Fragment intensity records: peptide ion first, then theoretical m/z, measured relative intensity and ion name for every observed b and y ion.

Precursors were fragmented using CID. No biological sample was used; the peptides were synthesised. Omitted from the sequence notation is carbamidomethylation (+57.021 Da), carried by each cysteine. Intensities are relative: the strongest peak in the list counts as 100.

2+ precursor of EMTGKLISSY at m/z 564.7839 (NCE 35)
182.081 40 y1
261.090 8 b2
269.113 37 y2
355.708 3 y6^2
356.145 100 y3
362.138 2 b3
434.742 29 y8^2
469.229 12 y4
474.247 5 b9^2
547.254 37 b5
582.313 14 y5
660.339 3 b6
710.408 5 y6
767.430 22 y7
773.423 29 b7
860.455 8 b8
868.477 32 y8
947.487 9 b9

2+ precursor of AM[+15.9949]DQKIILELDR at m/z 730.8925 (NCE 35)
290.146 4 y2
334.107 8 b3
403.230 25 y3
462.165 12 b4
532.273 33 y4
564.343 12 y9^2
590.260 8 b5
621.856 25 y10^2
645.357 58 y5
695.374 12 y11^2
703.344 29 b6
758.441 100 y6
816.428 21 b7
871.525 96 y7
929.512 12 b8
999.620 33 y8
1058.555 12 b9
1127.678 17 y9
1242.705 17 y10
1286.666 21 b11

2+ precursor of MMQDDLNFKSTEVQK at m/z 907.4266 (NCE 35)
275.171 6 y2
374.240 18 y3
391.147 12 b3
503.282 29 y4
506.174 18 b4
540.788 12 y9^2
562.249 12 b9^2
597.330 6 y10^2
604.330 29 y5
605.765 18 b10^2
621.201 35 b5
654.843 94 y11^2
656.289 18 b11^2
691.362 100 y6
712.357 53 y12^2
720.810 12 b12^2
734.285 24 b6
770.345 24 b13^2
776.386 82 y13^2
819.457 65 y7
834.374 53 b14^2
841.906 53 y14^2
848.328 24 b7
966.525 59 y8
995.396 35 b8
1080.568 76 y9
1123.491 24 b9
1193.652 65 y10
1210.523 18 b10
1308.679 47 y11
1311.571 12 b11
1423.706 41 y12
1440.613 29 b12
1539.682 35 b13
1667.740 41 b14

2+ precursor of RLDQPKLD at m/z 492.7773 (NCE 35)
247.129 9 y2
270.192 2 b2
305.669 1 b5^2
369.716 6 b6^2
375.224 3 y3
385.219 28 b3
426.259 100 b7^2
472.277 11 y4
513.278 51 b4
600.335 6 y5
610.331 4 b5
738.426 39 b6

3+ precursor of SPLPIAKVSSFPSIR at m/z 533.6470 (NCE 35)
185.092 2 b2
236.648 2 y4^2
298.176 9 b3
447.276 1 b9^2
472.288 38 y4
508.313 1 b5
546.314 3 y10^2
564.327 2 b11^2
579.350 1 b6
602.856 4 y11^2
619.356 2 y5
651.382 100 y12^2
706.388 3 y6
707.924 15 y13^2
793.420 2 y7